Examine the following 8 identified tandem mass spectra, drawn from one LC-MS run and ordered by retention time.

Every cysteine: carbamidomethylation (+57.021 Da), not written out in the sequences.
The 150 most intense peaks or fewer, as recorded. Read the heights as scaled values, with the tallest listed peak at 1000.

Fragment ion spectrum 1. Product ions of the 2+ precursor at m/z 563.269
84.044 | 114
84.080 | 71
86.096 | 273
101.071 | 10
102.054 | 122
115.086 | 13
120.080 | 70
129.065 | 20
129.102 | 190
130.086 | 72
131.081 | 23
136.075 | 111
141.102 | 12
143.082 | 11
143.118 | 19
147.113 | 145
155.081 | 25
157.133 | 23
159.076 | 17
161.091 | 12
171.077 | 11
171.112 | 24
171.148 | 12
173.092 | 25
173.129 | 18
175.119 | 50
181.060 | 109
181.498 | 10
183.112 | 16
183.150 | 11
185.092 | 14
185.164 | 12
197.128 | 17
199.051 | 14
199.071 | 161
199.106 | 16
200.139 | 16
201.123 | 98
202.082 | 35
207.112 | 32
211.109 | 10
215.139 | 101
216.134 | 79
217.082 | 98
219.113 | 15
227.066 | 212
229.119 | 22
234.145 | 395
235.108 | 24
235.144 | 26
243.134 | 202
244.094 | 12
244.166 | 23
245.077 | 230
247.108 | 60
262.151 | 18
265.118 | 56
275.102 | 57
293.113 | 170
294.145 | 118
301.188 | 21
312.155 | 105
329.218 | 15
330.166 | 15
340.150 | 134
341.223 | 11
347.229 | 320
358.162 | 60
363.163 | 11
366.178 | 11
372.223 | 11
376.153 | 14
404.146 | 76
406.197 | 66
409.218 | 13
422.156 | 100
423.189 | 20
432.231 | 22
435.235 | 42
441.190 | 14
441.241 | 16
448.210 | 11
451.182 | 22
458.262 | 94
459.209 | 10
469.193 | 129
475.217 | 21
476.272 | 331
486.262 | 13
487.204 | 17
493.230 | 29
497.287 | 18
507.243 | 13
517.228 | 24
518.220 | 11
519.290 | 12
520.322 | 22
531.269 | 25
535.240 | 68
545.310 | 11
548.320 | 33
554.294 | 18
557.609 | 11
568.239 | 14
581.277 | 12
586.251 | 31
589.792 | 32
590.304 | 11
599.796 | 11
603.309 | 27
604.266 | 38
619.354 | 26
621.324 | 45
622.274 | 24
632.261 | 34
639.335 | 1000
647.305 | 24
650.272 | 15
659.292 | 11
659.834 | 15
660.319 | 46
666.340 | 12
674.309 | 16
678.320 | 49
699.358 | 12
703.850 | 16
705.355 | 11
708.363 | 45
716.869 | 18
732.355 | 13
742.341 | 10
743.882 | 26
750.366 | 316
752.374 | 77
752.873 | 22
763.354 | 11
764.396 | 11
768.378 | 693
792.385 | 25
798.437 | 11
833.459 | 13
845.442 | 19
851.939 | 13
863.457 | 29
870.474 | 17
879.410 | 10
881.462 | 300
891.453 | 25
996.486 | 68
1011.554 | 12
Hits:
1. EDLEYELSK, 99%
Calculated mass: 1124.5237 Da; Species: Pisum sativum; Observed mass: 1124.523 Da; Residues whose order the peaks leave open: none
Matched peaks: 84.044 (imm E-H2O), 84.080 (imm K-NH3), 86.096 (imm L/I), 102.054 (a1), 129.102 (y1-H2O), 130.086 (y1-NH3), 136.075 (imm Y), 147.113 (y1), 173.129 (LS-CO internal), 183.112 (LS-H2O internal), 201.123 (LS internal), 215.139 (LE-CO internal), 216.134 (y2-H2O), 217.082 (a2), 227.066 (b2-H2O), 229.119 (DL internal), 234.145 (y2), 243.134 (LE internal), 245.077 (b2), 265.118 (EY-CO internal), 275.102 (EY-H2O internal), 293.113 (EY internal), 329.218 (y3-H2O), 330.166 (a3), 340.150 (b3-H2O), 347.229 (y3), 358.162 (b3), 404.146 (EYE-H2O internal), 406.197 (LEY internal), 422.156 (EYE internal), 432.231 (y7-H2O²⁺), 458.262 (y4-H2O), 459.209 (a4), 469.193 (b4-H2O), 476.272 (y4), 487.204 (b4), 493.230 (YELS internal), 535.240 (LEYE internal), 621.324 (y5-H2O), 622.274 (a5), 632.261 (b5-H2O), 639.335 (y5), 650.272 (b5), 750.366 (y6-H2O), 768.378 (y6), 863.457 (y7-H2O), 881.462 (y7), 996.486 (y8)

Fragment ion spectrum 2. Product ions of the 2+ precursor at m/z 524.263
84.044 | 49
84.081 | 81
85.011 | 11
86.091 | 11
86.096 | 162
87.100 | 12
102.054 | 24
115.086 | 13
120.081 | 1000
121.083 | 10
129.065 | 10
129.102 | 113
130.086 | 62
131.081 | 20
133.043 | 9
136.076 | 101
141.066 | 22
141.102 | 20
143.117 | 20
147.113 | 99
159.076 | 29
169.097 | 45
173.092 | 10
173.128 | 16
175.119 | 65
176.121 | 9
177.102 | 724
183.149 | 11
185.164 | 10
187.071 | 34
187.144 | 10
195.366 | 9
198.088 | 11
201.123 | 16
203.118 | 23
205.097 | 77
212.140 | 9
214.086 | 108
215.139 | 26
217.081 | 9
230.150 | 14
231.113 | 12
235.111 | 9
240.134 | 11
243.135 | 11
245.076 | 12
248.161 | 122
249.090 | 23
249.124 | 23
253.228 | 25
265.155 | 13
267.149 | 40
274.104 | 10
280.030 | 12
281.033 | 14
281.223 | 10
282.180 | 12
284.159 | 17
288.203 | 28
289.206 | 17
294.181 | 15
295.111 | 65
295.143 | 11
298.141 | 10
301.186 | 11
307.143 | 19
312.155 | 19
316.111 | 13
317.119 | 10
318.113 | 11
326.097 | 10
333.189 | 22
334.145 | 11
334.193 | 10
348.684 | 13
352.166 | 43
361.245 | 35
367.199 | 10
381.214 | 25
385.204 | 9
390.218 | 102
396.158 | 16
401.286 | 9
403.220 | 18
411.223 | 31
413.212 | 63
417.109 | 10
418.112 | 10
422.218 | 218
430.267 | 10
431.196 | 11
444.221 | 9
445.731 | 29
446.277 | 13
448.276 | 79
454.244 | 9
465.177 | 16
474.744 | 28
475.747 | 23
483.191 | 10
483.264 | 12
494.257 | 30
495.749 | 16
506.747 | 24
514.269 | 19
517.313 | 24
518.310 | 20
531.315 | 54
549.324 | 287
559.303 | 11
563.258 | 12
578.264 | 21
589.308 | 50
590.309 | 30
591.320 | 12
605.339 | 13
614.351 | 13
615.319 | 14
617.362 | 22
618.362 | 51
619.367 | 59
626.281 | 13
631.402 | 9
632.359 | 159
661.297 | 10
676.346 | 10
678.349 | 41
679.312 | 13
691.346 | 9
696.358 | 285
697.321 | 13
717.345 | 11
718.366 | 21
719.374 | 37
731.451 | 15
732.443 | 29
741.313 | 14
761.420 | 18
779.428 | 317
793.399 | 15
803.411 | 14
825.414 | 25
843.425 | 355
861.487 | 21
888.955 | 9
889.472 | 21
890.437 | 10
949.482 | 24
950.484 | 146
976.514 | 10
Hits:
1. GFFM(ox)TSLTK, 99%
Calculated mass: 1046.5107 Da; Species: Pisum sativum; Observed mass: 1046.511 Da; Residues whose order the peaks leave open: none
Matched peaks: 84.081 (imm K-NH3), 86.096 (imm L/I), 87.100 (imm L/I M+1), 120.081 (imm F), 121.083 (imm F M+1), 129.102 (y1-H2O), 130.086 (y1-NH3), 147.113 (y1), 173.128 (SL-CO internal), 177.102 (a2), 187.144 (LT-CO internal), 201.123 (SL internal), 205.097 (b2), 215.139 (LT internal), 230.150 (y2-H2O), 248.161 (y2), 249.090 (M(ox)T internal), 267.149 (FF-CO internal), 295.111 (FM(ox) internal), 295.143 (FF internal), 348.684 (y6²⁺), 352.166 (b3), 361.245 (y3), 390.218 (y7-CH4SO²⁺), 396.158 (FM(ox)T internal), 403.220 (TSLT internal), 413.212 (y7-H2O²⁺), 422.218 (y7²⁺), 430.267 (y4-H2O), 448.276 (y4), 483.191 (FM(ox)TS internal), 495.749 (y8²⁺), 531.315 (y5-H2O), 549.324 (y5), 632.359 (y6-CH4SO), 678.349 (y6-H2O), 696.358 (y6), 779.428 (y7-CH4SO), 825.414 (y7-H2O), 843.425 (y7)

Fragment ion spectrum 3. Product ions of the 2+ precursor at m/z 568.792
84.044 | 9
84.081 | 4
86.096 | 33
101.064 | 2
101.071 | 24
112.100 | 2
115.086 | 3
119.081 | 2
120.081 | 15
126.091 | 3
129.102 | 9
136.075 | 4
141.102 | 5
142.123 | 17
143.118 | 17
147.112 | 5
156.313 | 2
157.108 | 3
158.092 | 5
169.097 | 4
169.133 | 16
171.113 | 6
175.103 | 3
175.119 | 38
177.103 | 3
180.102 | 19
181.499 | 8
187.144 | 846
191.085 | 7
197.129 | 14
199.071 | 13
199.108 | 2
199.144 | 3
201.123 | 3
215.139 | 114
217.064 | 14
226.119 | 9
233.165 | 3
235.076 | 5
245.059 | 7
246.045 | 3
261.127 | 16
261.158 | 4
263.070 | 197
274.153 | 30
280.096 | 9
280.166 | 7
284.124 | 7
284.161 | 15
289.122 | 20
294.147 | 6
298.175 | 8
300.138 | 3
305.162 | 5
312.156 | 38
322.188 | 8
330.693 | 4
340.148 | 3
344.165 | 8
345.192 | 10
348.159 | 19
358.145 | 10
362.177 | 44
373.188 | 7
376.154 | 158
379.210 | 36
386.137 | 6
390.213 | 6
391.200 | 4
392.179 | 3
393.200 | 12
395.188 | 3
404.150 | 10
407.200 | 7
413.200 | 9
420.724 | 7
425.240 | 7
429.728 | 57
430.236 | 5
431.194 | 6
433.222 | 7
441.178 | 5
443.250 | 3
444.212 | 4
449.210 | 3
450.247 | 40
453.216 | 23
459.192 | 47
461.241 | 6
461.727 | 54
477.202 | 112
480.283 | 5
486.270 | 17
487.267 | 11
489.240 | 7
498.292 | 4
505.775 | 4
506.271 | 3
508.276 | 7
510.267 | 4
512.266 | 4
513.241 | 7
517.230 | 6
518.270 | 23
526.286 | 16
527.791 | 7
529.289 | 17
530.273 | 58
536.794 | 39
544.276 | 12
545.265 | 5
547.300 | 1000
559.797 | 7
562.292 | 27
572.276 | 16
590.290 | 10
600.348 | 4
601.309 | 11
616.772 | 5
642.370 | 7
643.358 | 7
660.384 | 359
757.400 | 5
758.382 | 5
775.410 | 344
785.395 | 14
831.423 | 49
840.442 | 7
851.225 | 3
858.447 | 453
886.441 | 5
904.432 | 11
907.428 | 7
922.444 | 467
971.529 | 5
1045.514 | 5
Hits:
1. TIM(ox)DLPAGFR, 99%
Calculated mass: 1135.5696 Da; Species: Pisum sativum; Observed mass: 1135.569 Da; Residues whose order the peaks leave open: none
Matched peaks: 86.096 (imm L/I), 120.081 (imm F), 141.102 (PA-CO internal), 157.108 (y1-H2O), 158.092 (y1-NH3), 169.097 (PA internal), 175.119 (y1), 187.144 (a2), 197.129 (b2-H2O), 215.139 (b2), 226.119 (PAG internal), 235.076 (M(ox)D-CO internal), 261.127 (IM(ox) internal), 263.070 (M(ox)D internal), 274.153 (y5²⁺), 298.175 (b3-CH4SO), 305.162 (y2-NH3), 322.188 (y2), 330.693 (y6²⁺), 344.165 (b3-H2O), 362.177 (b3), 373.188 (PAGF internal), 376.154 (IM(ox)D internal), 379.210 (y3), 429.728 (y8-CH4SO²⁺), 433.222 (y4-NH3), 449.210 (a4), 450.247 (y4), 453.216 (y8-NH3²⁺), 459.192 (b4-H2O), 461.727 (y8²⁺), 477.202 (b4), 486.270 (y9-CH4SO²⁺), 489.240 (IM(ox)DL internal), 518.270 (y9²⁺), 526.286 (b5-CH4SO), 530.273 (y5-NH3), 536.794 (p-CH4SO²⁺), 547.300 (y5), 562.292 (a5), 572.276 (b5-H2O), 590.290 (b5), 643.358 (y6-NH3), 660.384 (y6), 757.400 (y7-H2O), 758.382 (b7), 775.410 (y7), 858.447 (y8-CH4SO), 904.432 (y8-H2O), 922.444 (y8), 971.529 (y9-CH4SO)

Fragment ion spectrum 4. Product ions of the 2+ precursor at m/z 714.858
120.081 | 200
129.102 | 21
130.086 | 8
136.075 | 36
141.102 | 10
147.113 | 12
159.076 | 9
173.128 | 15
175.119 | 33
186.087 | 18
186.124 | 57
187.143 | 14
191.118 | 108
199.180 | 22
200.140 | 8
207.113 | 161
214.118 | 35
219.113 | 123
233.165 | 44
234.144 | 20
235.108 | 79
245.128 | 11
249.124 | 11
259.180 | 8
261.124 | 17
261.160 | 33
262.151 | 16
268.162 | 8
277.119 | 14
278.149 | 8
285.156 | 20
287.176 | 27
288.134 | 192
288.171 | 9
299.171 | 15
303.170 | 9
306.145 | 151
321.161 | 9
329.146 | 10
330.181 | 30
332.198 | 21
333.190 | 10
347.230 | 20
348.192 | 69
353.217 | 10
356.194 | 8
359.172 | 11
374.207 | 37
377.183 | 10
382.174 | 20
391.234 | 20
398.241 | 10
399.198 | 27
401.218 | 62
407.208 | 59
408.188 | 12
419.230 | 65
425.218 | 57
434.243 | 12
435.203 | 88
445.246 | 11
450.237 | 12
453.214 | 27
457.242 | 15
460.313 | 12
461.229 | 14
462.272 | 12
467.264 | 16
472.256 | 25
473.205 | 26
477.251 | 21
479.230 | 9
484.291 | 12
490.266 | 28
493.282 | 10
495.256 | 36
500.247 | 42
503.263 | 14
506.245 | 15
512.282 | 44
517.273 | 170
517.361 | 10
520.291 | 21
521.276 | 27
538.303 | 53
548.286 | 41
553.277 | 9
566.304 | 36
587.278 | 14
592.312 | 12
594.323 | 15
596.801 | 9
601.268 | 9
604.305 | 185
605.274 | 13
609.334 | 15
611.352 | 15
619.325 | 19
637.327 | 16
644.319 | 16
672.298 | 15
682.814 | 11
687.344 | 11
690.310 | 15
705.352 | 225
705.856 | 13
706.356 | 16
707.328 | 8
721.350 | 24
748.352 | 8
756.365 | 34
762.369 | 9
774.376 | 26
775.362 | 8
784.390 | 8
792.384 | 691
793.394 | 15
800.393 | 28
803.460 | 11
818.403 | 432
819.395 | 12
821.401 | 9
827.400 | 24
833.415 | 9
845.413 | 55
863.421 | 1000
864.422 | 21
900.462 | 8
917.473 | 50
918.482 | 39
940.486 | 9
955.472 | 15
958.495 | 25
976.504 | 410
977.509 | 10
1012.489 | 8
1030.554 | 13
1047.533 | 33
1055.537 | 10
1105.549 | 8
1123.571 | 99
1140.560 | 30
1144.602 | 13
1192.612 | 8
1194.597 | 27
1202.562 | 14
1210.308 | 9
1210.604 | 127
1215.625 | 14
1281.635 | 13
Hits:
1. FASFLASTSPSASR, 99%
Calculated mass: 1427.7045 Da; Species: Pisum sativum; Observed mass: 1427.701 Da; Residues whose order the peaks leave open: P10-S11
Matched peaks: 120.081 (imm F), 159.076 (AS internal), 175.119 (y1), 191.118 (a2), 207.113 (SF-CO internal), 219.113 (b2), 233.165 (FL-CO internal), 235.108 (SF internal), 261.160 (FL internal), 262.151 (y2), 278.149 (a3), 288.134 (b3-H2O), 306.145 (b3), 330.181 (SFL-H2O internal), 332.198 (FLA internal), 333.190 (y3), 348.192 (SFL internal), 419.230 (ASFL internal), 425.218 (a4), 435.203 (b4-H2O), 453.214 (b4), 500.247 (y5-NH3), 517.273 (y5), 548.286 (b5-H2O), 587.278 (y6-NH3), 596.801 (y12-H2O²⁺), 604.305 (y6), 619.325 (b6-H2O), 687.344 (y7-H2O), 705.352 (y7), 706.356 (y7 M+1), 774.376 (y8-H2O), 775.362 (y8-NH3), 792.384 (y8), 793.394 (y8 M+1), 845.413 (y9-H2O), 863.421 (y9), 864.422 (y9 M+1), 958.495 (y10-H2O), 976.504 (y10), 977.509 (y10 M+1), 1123.571 (y11), 1210.604 (y12), 1281.635 (y13)

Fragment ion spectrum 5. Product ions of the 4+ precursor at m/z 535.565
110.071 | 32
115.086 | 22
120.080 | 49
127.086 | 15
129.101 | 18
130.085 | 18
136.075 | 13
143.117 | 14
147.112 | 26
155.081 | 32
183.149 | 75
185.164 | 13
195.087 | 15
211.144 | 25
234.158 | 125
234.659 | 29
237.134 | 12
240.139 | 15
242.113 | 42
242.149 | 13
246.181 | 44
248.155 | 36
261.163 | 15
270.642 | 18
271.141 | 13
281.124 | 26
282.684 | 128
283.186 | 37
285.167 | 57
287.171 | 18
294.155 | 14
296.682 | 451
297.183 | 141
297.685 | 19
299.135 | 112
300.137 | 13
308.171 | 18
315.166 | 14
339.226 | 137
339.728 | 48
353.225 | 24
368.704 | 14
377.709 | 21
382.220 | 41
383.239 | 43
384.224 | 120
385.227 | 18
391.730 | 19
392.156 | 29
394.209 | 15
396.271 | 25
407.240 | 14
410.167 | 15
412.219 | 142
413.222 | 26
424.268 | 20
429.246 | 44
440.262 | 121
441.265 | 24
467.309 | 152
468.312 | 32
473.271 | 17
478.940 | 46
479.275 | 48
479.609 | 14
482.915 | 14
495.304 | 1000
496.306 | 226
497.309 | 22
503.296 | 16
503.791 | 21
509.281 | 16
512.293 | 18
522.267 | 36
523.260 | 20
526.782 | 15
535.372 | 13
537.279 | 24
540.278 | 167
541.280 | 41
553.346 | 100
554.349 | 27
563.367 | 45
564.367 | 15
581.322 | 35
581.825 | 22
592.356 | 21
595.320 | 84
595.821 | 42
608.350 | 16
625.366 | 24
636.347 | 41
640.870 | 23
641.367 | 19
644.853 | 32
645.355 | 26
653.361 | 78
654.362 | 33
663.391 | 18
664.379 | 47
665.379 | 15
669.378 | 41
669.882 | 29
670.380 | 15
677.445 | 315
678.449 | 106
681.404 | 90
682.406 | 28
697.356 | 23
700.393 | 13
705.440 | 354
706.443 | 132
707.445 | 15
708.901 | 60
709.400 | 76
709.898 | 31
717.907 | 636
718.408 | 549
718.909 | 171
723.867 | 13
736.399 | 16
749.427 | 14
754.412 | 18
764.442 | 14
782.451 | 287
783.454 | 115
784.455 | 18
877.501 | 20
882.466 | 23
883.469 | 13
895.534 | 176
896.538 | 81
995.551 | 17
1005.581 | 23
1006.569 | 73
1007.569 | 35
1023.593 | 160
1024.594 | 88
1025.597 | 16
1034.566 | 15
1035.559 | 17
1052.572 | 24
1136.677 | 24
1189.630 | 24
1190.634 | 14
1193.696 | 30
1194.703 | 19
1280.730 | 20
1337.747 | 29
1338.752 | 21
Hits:
1. AGRPIPIPGSGIQITQLGHVK, 99%
Calculated mass: 2138.2324 Da; Species: Pisum sativum; Observed mass: 2138.231 Da; Residues whose order the peaks leave open: A1-R3
Matched peaks: 110.071 (imm H), 127.086 (PG-CO internal), 129.101 (y1-H2O), 130.085 (y1-NH3), 147.112 (y1), 155.081 (PG internal), 183.149 (PI-CO internal), 195.087 (GH internal), 211.144 (PI internal), 237.134 (HV internal), 242.113 (PGS internal), 242.149 (IQ internal), 246.181 (y2), 248.155 (b5²⁺), 285.167 (b3), 294.155 (GHV internal), 296.682 (b6²⁺), 297.183 (b6²⁺ M+1), 297.685 (b6²⁺ M+2), 299.135 (PGSG internal), 300.137 (PGSG internal M+1), 308.171 (LGH internal), 315.166 (GSGI internal), 353.225 (b7²⁺), 382.220 (b4), 383.239 (y3), 391.730 (y7²⁺), 407.240 (LGHV internal), 412.219 (PGSGI internal), 413.222 (PGSGI internal M+1), 424.268 (GRPI internal), 440.262 (y4), 441.265 (y4 M+1), 467.309 (a5), 468.312 (a5 M+1), 478.940 (y14³⁺), 479.275 (y14³⁺ M+1), 479.609 (y14³⁺ M+2), 495.304 (b5), 496.306 (b5 M+1), 497.309 (b5 M+2), 503.296 (y9-H2O²⁺), 503.791 (y9-NH3²⁺), 540.278 (PGSGIQ internal), 541.280 (PGSGIQ internal M+1), 553.346 (y5), 554.349 (y5 M+1), 592.356 (b6), 640.870 (y12²⁺), 641.367 (y12²⁺ M+1), 664.379 (y6-NH3), 665.379 (y6-NH3 M+1), 669.378 (y13²⁺), 669.882 (y13²⁺ M+1), 670.380 (y13²⁺ M+2), 677.445 (a7), 678.449 (a7 M+1), 681.404 (y6), 682.406 (y6 M+1), 705.440 (b7), 706.443 (b7 M+1), 707.445 (b7 M+2), 708.901 (y14-H2O²⁺), 709.400 (y14-H2O²⁺ M+1), 709.898 (y14-H2O²⁺ M+2), 717.907 (y14²⁺), 718.408 (y14²⁺ M+1), 718.909 (y14²⁺ M+2), 764.442 (y7-H2O), 782.451 (y7), 783.454 (y7 M+1), 784.455 (y7 M+2), 895.534 (y8), 896.538 (y8 M+1), 1005.581 (y9-H2O), 1006.569 (y9-NH3), 1007.569 (y9-NH3 M+1), 1023.593 (y9), 1024.594 (y9 M+1), 1025.597 (y9 M+2), 1136.677 (y10), 1193.696 (y11), 1194.703 (y11 M+1), 1280.730 (y12), 1337.747 (y13), 1338.752 (y13 M+1)

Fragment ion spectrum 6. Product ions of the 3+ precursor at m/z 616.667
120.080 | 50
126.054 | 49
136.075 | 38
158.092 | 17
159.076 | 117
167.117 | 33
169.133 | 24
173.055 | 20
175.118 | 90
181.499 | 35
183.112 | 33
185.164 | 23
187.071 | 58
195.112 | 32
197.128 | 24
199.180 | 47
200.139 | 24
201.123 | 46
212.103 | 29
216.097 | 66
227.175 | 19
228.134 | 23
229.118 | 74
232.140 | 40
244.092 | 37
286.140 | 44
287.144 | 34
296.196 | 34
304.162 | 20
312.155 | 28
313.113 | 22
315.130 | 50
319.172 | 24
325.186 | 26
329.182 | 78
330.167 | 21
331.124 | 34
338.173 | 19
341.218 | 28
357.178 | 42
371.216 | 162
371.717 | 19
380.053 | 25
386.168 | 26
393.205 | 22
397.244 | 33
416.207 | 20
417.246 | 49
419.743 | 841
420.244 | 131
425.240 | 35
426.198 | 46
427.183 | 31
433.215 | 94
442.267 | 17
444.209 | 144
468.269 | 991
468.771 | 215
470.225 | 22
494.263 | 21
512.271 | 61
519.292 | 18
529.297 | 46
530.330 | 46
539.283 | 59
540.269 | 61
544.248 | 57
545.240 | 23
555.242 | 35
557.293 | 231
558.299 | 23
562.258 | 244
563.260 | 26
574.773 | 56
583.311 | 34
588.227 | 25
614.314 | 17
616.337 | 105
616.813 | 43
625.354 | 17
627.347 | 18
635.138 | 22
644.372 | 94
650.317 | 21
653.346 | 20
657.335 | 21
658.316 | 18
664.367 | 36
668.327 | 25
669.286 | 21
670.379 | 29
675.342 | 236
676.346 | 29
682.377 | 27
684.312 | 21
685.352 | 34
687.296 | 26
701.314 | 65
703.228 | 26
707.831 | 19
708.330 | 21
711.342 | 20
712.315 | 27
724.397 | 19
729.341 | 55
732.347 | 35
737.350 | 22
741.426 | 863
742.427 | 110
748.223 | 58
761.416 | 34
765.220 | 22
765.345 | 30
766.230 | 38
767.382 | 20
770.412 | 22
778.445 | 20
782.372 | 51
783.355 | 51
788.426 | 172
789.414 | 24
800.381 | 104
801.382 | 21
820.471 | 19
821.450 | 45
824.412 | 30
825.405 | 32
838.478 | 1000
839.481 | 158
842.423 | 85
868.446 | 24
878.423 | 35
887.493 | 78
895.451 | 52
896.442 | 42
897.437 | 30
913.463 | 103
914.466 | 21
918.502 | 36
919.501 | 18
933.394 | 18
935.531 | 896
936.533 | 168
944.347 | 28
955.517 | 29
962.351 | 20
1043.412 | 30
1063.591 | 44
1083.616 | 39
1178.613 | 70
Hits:
1. LDTNLIDGAPPPNILER, 99%
Calculated mass: 1846.9789 Da; Species: Pisum sativum; Observed mass: 1846.979 Da; Residues whose order the peaks leave open: L1-D2
Matched peaks: 158.092 (y1-NH3), 167.117 (PP-CO internal), 173.055 (DG internal), 175.118 (y1), 195.112 (PP internal), 199.180 (LI-CO internal), 200.139 (NL-CO internal), 201.123 (a2), 212.103 (PN internal), 216.097 (TN internal), 227.175 (LI internal), 228.134 (NL internal), 229.118 (b2), 244.092 (DGA internal), 286.140 (IDG internal), 304.162 (y2), 312.155 (b3-H2O), 313.113 (DTN-H2O internal), 325.186 (PNI internal), 329.182 (TNL internal), 330.167 (b3), 331.124 (DTN internal), 341.218 (NLI internal), 357.178 (IDGA internal), 371.216 (y6²⁺), 371.717 (y6²⁺ M+1), 417.246 (y3), 419.743 (y7²⁺), 420.244 (y7²⁺ M+1), 426.198 (b4-H2O), 427.183 (b4-NH3), 442.267 (TNLI internal), 444.209 (b4), 468.269 (y8²⁺), 468.771 (y8²⁺ M+1), 519.292 (PPPNI internal), 529.297 (a5), 530.330 (y4), 539.283 (b5-H2O), 540.269 (b5-NH3), 557.293 (b5), 558.299 (b5 M+1), 627.347 (y5-NH3), 644.372 (y5), 653.346 (b6-NH3), 664.367 (PPNILE internal), 670.379 (b6), 724.397 (y6-NH3), 741.426 (y6), 742.427 (y6 M+1), 820.471 (y7-H2O), 821.450 (y7-NH3), 824.412 (b8-H2O), 825.405 (b8-NH3), 838.478 (y7), 839.481 (y7 M+1), 842.423 (b8), 895.451 (b9-H2O), 896.442 (b9-NH3), 913.463 (b9), 914.466 (b9 M+1), 918.502 (y8-NH3), 919.501 (y8-NH3 M+1), 935.531 (y8), 936.533 (y8 M+1), 1063.591 (y10), 1178.613 (y11)

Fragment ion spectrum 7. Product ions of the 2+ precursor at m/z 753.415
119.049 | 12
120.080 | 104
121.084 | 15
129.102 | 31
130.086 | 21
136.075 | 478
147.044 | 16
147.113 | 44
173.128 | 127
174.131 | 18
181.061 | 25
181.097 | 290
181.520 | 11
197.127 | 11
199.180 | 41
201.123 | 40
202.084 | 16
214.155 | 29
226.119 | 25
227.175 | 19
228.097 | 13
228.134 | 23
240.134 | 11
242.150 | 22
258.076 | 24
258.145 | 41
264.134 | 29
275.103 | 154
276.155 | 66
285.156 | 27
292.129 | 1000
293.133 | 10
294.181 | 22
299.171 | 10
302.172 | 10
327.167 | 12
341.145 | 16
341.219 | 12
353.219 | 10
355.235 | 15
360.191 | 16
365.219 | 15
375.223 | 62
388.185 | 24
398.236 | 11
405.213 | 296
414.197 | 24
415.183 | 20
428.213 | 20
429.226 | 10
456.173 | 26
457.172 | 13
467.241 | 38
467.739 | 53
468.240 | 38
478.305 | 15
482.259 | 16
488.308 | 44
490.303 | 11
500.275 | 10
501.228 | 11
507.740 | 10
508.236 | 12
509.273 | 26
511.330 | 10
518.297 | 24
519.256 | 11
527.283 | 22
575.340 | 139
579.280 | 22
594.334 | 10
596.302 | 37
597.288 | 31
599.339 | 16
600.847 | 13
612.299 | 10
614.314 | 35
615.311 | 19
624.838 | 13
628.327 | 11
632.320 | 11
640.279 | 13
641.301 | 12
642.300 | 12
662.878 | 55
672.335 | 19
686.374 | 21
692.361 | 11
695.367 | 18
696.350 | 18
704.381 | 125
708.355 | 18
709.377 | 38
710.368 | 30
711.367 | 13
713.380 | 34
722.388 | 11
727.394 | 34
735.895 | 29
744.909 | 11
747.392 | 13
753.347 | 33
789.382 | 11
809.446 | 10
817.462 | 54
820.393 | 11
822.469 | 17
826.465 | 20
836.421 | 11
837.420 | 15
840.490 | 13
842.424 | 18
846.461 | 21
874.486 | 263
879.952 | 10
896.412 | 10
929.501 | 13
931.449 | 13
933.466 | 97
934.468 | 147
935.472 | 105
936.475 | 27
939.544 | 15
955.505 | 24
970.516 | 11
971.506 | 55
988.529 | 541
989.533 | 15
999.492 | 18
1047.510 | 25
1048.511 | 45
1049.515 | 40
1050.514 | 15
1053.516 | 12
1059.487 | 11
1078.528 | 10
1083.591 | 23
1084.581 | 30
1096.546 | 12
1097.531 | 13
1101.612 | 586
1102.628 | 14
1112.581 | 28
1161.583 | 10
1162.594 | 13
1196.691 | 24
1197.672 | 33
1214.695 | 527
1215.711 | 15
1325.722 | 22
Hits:
1. YQIINGLESLVEK, 99%
Calculated mass: 1504.8137 Da; Species: Pisum sativum; Observed mass: 1504.815 Da; Residues whose order the peaks leave open: Y1-Q2
Matched peaks: 129.102 (y1-H2O), 130.086 (y1-NH3), 136.075 (imm Y), 147.113 (y1), 199.180 (II-CO internal), 214.155 (QI-CO internal), 227.175 (II internal), 228.134 (IN internal), 242.150 (QI internal), 258.145 (y2-H2O), 264.134 (a2), 275.103 (b2-NH3), 276.155 (y2), 285.156 (ING internal), 292.129 (b2), 293.133 (b2 M+1), 341.219 (IIN internal), 355.235 (QII internal), 375.223 (y3), 388.185 (b3-NH3), 398.236 (IING internal), 405.213 (b3), 414.197 (NGLE internal), 488.308 (y4), 490.303 (a4), 518.297 (b4), 575.340 (y5), 599.339 (y11-NH3²⁺), 662.878 (y12-H2O²⁺), 672.335 (b6-NH3), 686.374 (y6-H2O), 704.381 (y6), 817.462 (y7), 874.486 (y8), 970.516 (y9-H2O), 971.506 (y9-NH3), 988.529 (y9), 989.533 (y9 M+1), 1084.581 (y10-NH3), 1101.612 (y10), 1196.691 (y11-H2O), 1197.672 (y11-NH3), 1214.695 (y11), 1325.722 (y12-NH3)
Likely also present: SLTGSVTTSNFLNPQDDLAFK, 3+, precursor 752.38. Ions: 201.123 (b2), 294.181 (y2), 302.172 (b3), 365.219 (y3), 478.305 (y4), 708.355 (y6), 747.392 (b8), 933.466 (y8), 1047.510 (y9)

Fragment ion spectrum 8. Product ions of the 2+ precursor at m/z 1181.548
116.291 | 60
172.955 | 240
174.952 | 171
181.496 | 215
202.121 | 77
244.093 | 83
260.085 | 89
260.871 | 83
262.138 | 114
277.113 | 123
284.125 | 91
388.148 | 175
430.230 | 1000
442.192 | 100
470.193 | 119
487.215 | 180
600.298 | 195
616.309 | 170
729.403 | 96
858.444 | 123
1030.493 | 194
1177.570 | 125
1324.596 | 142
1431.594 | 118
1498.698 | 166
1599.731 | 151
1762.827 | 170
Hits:
1. SGDQVLYTSSFFGDELWPADK, 99%
Calculated mass: 2361.0801 Da; Species: Pisum sativum; Observed mass: 2361.081 Da; Residues whose order the peaks leave open: S1-D3, G13-D14, P18-A19, D20-K21
Matched peaks: 244.093 (DQ internal), 260.085 (b3), 262.138 (y2), 284.125 (PAD internal), 388.148 (b4), 430.230 (y4), 470.193 (b5-NH3), 487.215 (b5), 600.298 (b6), 616.309 (y5), 729.403 (y6), 858.444 (y7), 1030.493 (y9), 1177.570 (y10), 1324.596 (y11), 1498.698 (y13), 1599.731 (y14), 1762.827 (y15)

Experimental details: The sample was obtained from Lathyrus oleraceus. Conditions of this sample: material: chloroplast membrane fraction; extract: sucrose gradient membrane fraction, in-gel tryptic digest. Cleaved with trypsin. Instrument for these spectra: Orbitrap Eclipse.